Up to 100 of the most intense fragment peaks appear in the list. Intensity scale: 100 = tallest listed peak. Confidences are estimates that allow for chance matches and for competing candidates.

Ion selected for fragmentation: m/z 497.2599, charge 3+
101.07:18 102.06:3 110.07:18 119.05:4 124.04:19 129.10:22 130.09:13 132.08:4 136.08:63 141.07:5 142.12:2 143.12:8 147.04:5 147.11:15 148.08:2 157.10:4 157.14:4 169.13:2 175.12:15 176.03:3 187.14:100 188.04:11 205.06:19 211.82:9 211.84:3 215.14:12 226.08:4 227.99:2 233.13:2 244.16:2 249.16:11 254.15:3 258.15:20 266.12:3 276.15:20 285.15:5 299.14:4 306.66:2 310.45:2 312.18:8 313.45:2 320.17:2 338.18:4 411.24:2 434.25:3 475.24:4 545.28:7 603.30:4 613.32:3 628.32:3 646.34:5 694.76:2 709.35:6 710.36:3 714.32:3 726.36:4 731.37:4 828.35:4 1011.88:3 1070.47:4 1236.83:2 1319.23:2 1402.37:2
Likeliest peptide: RYPQTLQQHYR
Certainty: 99%
Modified residues: none | Calculated mass: 1488.7586 Da | Explained intensity: 27% | From protein: Beta-galactosidase GanA (ganA, O07012) | Protein positions: 423-433
Assigned peaks: 101.07 -> imm. Q, 110.07 -> imm. H, 136.08 -> imm. Y, 175.12 -> y1+, 320.17 -> b2+, 338.18 -> y2+, 475.24 -> y3+, 545.28 -> b4+, 603.30 -> y4+, 628.32 -> b5-H2O+, 646.34 -> b5+, 731.37 -> y5+

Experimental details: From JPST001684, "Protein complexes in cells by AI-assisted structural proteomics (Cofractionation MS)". The origin of the sample is Bacillus subtilis subsp. subtilis str. 168. Recorded for this sample: strain: 168. Protease used: trypsin. The data come from Q Exactive.